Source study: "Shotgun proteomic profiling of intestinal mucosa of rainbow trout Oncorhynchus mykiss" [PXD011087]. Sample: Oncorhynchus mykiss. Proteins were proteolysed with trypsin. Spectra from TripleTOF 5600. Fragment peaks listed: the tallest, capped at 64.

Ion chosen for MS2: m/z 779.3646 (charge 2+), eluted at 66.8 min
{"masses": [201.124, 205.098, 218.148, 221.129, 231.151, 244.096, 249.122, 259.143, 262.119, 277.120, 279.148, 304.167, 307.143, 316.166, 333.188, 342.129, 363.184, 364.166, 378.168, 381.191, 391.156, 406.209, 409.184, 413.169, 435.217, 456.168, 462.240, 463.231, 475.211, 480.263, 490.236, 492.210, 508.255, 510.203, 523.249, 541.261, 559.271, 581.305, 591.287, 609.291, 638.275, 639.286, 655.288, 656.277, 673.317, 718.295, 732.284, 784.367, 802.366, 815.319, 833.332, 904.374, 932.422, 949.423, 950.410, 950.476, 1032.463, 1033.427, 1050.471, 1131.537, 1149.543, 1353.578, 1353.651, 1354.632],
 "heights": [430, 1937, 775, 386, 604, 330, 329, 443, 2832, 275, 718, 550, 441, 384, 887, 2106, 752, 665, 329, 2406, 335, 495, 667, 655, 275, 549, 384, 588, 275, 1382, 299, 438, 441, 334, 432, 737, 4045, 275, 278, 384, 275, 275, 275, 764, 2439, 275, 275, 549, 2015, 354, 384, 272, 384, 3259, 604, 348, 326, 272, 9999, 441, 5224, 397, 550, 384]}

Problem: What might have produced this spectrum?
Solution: {"GFGFVTFENPEDAK": "90%"}

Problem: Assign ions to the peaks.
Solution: 1050.471 -> y9, 1149.543 -> y10, 559.271 -> y5, 949.423 -> y8, 262.119 -> b3, 673.317 -> y6, 381.191 -> a4, 342.129 -> int PED, 802.366 -> y7, 205.098 -> b2, 480.263 -> a5, 218.148 -> y2, 656.277 -> y6-NH3, 541.261 -> y5-H2O, 409.184 -> b4, 413.169 -> int PEDA, 304.167 -> int GFV, 1353.651 -> y12, 456.168 -> int NPED, 508.255 -> b5, 1131.537 -> y10-H2O, 492.210 -> int TFEN, 201.124 -> y2-NH3, 221.129 -> int TF-CO, 609.291 -> b6, 249.122 -> int TF, 1032.463 -> y9-H2O, 490.236 -> b5-H2O, 591.287 -> b6-H2O, 581.305 -> a6, 277.120 -> int FE, 475.211 -> y8++, 1033.427 -> y9-NH3

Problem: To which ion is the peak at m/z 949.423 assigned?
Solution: Ion: y8. m/z: 949.423. Corresponds to the last 8 residues (FENPEDAK), charge 1+.

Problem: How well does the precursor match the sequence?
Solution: m/z (calc) = 779.3646; error = 0.0 ppm.